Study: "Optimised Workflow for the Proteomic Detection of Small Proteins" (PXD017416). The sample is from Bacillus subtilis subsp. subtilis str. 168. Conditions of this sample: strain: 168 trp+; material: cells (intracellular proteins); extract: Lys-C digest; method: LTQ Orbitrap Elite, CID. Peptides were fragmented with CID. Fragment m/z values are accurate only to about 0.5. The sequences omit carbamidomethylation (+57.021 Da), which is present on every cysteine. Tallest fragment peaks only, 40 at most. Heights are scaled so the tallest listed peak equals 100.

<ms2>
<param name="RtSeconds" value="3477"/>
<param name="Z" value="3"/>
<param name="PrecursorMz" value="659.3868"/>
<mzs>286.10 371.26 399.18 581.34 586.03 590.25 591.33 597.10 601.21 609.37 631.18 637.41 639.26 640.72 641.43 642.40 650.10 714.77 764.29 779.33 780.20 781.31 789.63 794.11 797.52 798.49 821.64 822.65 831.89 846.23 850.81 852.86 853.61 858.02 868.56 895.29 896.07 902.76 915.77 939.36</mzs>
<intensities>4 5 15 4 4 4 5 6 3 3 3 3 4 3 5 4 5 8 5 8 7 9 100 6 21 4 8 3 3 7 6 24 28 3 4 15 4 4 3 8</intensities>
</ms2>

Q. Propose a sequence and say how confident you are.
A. GDLIPVTVIEAAPNVVLQK (confidence 0.99)

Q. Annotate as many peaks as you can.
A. 286.10: b_3 | 399.18: b_4 | 591.33: y_11 2+ | 779.33: y_7-H2O | 789.63: y_15 2+ | 797.52: y_7 | 798.49: y_7 iso1 | 846.23: y_16 2+ | 868.56: y_8 | 902.76: y_17 2+ | 939.36: y_9

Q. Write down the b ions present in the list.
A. b3 and b4.

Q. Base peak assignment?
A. The ion at m/z 789.63 is y_15 2+, corresponding to the last 15 residues (PVTVIEAAPNVVLQK), charge 2+.

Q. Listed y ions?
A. y7, y8, y9, y11, y15, y16 and y17.

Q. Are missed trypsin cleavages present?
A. None present.